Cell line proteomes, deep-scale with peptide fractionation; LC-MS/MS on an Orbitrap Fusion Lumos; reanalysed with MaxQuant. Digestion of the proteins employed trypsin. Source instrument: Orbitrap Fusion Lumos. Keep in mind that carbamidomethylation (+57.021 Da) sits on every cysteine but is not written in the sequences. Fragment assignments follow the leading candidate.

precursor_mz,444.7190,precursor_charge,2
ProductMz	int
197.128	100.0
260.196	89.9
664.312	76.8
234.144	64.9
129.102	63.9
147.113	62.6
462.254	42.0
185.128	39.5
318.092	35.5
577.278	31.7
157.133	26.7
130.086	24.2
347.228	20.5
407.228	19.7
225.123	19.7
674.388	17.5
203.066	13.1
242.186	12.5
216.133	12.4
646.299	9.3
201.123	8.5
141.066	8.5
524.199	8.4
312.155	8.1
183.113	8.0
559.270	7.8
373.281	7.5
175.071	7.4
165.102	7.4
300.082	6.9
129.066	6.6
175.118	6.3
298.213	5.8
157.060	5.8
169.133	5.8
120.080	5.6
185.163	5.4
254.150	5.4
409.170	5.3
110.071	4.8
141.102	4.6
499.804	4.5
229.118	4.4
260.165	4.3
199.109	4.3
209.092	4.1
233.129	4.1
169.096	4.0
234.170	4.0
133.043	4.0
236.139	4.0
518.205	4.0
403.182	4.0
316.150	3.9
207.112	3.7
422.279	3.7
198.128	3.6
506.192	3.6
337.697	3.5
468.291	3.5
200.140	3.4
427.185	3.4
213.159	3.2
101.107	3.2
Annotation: y1 (147.113) | y2 (234.144) | y3 (347.228) | y4 (462.254) | y5 (577.278) | y6 (664.312) | b2 (225.123) | b3 (312.155) | b4 (427.185) | y1-H2O (129.102) | y1-NH3 (130.086) | y2-H2O (216.133) | y5-H2O (559.270) | y6-H2O (646.299) | b2-H2O (207.112) | b4-H2O (409.170) | b5-H2O (524.199) | a2 (197.128) | int SD-CO (175.071) | int LS-H2O (183.113) | int LS (201.123) | int SD (203.066) | int DL (229.118) | int SDD-H2O (300.082) | int LSD (316.150) | int SDD (318.092) | imm(K) (101.107)
Candidates:
  (pyro)-QLSDDLSK [secure]
PTMs: cyclisation to pyroglutamate on the N-terminus
Molecular formula: C37H61N9O16
Calculated mass: 887.4236 Da
Error: -0.2 ppm
Explained intensity: 65%
Bond coverage: 6 of 7
Neutral mass: 887.423 Da
Residues whose order the peaks leave open: Q1-L2